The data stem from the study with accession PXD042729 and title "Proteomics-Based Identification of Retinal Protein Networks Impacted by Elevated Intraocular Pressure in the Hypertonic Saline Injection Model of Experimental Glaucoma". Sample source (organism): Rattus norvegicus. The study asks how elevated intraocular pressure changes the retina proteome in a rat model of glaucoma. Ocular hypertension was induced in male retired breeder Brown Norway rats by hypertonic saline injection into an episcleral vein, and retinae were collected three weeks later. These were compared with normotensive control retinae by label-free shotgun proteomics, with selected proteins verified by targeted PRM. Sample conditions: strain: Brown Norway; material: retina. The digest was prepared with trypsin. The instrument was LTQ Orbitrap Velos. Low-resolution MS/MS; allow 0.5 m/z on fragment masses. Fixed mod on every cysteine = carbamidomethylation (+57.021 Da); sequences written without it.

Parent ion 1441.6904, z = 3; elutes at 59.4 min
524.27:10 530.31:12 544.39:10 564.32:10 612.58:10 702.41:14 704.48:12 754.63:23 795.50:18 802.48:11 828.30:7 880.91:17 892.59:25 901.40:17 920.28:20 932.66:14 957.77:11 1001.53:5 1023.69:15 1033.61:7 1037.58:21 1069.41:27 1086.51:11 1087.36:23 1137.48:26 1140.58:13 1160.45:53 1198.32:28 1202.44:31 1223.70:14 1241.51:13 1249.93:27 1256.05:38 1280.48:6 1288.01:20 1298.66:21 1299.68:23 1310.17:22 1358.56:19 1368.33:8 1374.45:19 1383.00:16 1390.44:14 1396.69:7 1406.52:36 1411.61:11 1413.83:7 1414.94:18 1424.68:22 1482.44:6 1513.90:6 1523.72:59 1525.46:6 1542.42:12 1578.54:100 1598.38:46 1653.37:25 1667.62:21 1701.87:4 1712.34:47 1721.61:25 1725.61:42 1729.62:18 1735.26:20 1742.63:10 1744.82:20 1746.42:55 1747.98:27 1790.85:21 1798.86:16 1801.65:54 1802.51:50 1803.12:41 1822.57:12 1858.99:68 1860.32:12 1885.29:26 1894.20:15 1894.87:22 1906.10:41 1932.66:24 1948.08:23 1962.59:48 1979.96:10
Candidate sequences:
* LCYVALDFEQEMATAASSSSLEKSYELPDGQ(deam)VITIGNER (prob. 35%)
* LCYVALDFEQEMATAASSSSLEKSYELPDGQVITIGNER with an M+1 precursor (prob. 20%)
* LCYVALDFEQ(deam)EMATAASSSSLEKSYELPDGQVITIGNER (prob. 20%)
Measured neutral mass: 4322.049 Da
Assigned peaks, taking the likeliest candidate: y10++ at 544.39 | b6-H2O at 702.41 | y7 at 802.48 | y8 at 901.40 | y10 at 1087.36 | y11 or b22++ at 1202.44 | y23++ at 1256.05 | y12 at 1299.68 | b24++ at 1310.17 | b12-NH3 at 1482.44 | b15 at 1742.63 | y32++ at 1744.82 | y34++ at 1858.99 | y35++ at 1894.87